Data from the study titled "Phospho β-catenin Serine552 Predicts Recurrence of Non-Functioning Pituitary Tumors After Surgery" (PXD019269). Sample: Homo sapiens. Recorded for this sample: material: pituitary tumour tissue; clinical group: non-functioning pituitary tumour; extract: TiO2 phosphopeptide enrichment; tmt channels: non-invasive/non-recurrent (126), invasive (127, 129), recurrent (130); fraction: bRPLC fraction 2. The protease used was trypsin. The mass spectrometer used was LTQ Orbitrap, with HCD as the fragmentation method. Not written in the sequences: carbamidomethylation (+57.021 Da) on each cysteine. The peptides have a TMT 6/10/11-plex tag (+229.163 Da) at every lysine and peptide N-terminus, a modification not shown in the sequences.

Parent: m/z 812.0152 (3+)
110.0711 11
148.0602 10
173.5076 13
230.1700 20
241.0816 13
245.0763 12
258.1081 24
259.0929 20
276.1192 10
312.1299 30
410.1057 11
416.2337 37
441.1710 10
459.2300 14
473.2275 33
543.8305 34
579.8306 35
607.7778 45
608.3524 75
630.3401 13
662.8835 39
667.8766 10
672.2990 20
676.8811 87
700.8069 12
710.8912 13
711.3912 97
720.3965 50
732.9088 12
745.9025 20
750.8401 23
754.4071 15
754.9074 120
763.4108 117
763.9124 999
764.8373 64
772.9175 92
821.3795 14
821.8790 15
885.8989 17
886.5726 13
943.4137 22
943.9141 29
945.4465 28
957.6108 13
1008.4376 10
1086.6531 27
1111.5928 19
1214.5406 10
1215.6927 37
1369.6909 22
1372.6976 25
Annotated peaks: 148.06 (y1), 230.17 (tag ion), 258.11 (y2-H2O), 259.09 (y2-NH3), 276.12 (y2), 473.23 (b6++), 607.78 (b9++), 630.34 (b3), 672.30 (b10++), 700.81 (b11++), 764.84 (b12++), 821.38 (b13++), 821.88 (b13++ 13C), 885.90 (b14++), 943.41 (b15++), 943.91 (b15++ 13C), 945.45 (b6), 1214.54 (b9)
Peptide call: REDEGEPGDEGQLEDEGSQE (90%)
Elemental formula: C93[13C]4H149N26[15N]O46 | Error: -0.7 ppm | Explained intensity: 16% | Bonds covered: 11 of 19 | From protein: Transcription elongation factor A protein-like 3 (TCEAL3, Q969E4) | Protein positions: 48-67 | Precursor neutral mass: 2433.024 Da | Peptide ends: one end was not made by the enzyme